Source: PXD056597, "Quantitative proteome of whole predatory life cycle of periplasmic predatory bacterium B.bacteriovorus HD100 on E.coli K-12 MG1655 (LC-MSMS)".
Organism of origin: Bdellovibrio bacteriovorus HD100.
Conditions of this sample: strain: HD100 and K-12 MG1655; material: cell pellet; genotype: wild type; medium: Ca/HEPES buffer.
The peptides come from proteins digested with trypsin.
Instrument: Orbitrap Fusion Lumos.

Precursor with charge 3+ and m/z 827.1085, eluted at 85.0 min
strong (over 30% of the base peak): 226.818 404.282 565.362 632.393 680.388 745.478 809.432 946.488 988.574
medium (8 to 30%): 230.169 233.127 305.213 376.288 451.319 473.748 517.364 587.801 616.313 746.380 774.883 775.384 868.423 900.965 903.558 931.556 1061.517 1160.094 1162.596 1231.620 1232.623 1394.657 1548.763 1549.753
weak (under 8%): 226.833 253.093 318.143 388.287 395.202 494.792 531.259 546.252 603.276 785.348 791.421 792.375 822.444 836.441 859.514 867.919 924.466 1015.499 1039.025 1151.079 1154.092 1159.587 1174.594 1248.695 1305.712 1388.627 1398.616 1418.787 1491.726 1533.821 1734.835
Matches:
1. (tmtpro)-VLDIWGPYGLDHEDNK(tmtpro) [almost certain]
Modified residues: a TMTpro tag on the N-terminus and a TMTpro tag on K16
Formula: C101[13C]14H173N23[15N]4O33
Error: -0.1 ppm
Explained intensity: 75%
Taxon: Bdellovibrio bacteriovorus
Annotation: internal DH = 253.093, whole tag = 305.213, internal GPY = 318.143, a1 = 376.288, b1 = 404.282, y1 = 451.319, y5 2+ = 473.748, b2 = 517.364, y6 2+ = 531.259, internal PYGLD = 546.252, y2 = 565.362, y7 2+ = 587.801, y8 2+ = 616.313, b3 = 632.393, y3 = 680.388, b4 = 745.478, y10 2+ = 746.380, y11 2+ = 774.883, y11 2+ iso1 = 775.384, y4-H2O = 791.421, y4 = 809.432, y12 2+ = 867.919, y12 2+ iso1 = 868.423, a5 = 903.558, y13 2+ = 924.466, b5 = 931.556, y5 = 946.488, b6 = 988.574, y6 = 1061.517, y7 = 1174.594, y8 = 1231.620, y8 iso1 = 1232.623, b8 = 1248.695, b9 = 1305.712, b10 = 1418.787, y10 = 1491.726, b11 = 1533.821, y11 = 1548.763, y12 = 1734.835